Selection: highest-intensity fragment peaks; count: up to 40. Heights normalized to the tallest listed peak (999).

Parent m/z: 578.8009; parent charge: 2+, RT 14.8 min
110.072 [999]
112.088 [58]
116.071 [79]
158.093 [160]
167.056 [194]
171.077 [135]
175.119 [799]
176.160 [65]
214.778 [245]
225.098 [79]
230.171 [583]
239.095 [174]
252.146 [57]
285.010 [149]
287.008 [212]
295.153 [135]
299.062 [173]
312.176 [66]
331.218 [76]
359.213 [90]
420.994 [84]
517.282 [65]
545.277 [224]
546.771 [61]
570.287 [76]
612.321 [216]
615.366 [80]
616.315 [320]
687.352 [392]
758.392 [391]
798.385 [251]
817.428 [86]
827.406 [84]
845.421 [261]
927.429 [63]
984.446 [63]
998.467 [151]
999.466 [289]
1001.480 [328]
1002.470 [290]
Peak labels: 175.119 = y_1, 312.176 = y_2, 612.321 = y_6, 798.385 = y_8, 359.213 = b_1, 545.277 = b_3, 616.315 = b_4, 687.352 = b_5, 758.392 = b_6, 845.421 = b_7, 158.093 = y_1-NH3, 295.153 = y_2-NH3, 827.406 = b_7-H2O, 331.218 = a_1, 517.282 = a_3, 817.428 = a_7, 570.287 = prec-NH3^2, 225.098 = internal-SH, 110.072 = H immonium, 112.088 = R-NH3 immonium, 230.171 = tag ion
Interpretation: (+229.16)-EGEAAASHR, confident
Modified residues: a TMT 6/10/11-plex tag on the N-terminus
Chemical formula: C44[13C]4H78N15[15N]O17
Error: +3.2 ppm
Bonds covered: 7 of 8
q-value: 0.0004
Protein's organism: Mus musculus
Observed mass: 1155.587 Da
Stretches of unproven order: G2-E3

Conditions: This sample is of Mus musculus origin. Sample details: material: skeletal muscle. The proteins underwent trypsin digestion. Acquisition was done on Q Exactive HF.